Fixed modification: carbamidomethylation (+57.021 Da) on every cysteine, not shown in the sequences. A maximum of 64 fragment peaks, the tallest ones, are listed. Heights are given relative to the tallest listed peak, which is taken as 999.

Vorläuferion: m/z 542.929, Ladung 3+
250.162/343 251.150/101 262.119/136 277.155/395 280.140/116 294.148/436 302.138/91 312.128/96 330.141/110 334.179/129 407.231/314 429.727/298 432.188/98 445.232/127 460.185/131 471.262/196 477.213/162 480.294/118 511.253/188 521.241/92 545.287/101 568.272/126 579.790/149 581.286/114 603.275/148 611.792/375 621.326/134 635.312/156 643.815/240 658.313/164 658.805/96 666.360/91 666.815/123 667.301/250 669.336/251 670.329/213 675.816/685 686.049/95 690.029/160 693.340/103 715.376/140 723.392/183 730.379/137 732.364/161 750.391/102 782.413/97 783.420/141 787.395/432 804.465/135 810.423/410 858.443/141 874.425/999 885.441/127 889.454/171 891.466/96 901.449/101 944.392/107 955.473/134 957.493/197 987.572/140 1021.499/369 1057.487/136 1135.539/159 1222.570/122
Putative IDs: {"YIGASNFSGWHLM[+15.9949]K": 0.99}
Formula: C75H107N19O20S | Calculated mass: 1625.7660 Da | Intensity explained: 60% | Bonds covered: 11 of 13 | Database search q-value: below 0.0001
Interpreted peaks:
251.150  internal HL
262.119  internal NF
277.155  b2
294.148  y2
330.141  internal GASN
334.179  b3
407.231  y3
480.294  y4-CH4SO
511.253  y8++
568.272  y9++
579.790  y10-CH4SO++
603.275  y10-NH3++
611.792  y10++
643.815  y12-CH4SO++
658.313  b12-H2O++
658.805  b12-NH3++
666.815  y12-H2O++
667.301  y12-NH3++
675.816  y12++
723.392  y6-CH4SO
730.379  y5
732.364  y13++
787.395  y6
810.423  y7-CH4SO
874.425  y7
957.493  y8-CH4SO
1021.499  y8
1135.539  y9
1222.570  y10

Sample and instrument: Sample species: Myxococcus xanthus. Conditions of this sample: material: cells; treatment: biotin 100 µM and cephalexin 35 µg/ml; time: 4 h; medium: 1% CTT liquid medium; extract: streptavidin enrichment of biotinylated proteins, on-bead tryptic digest. Protein cleavage by trypsin. MS instrument: Orbitrap Exploris 480 | fragmentation: HCD.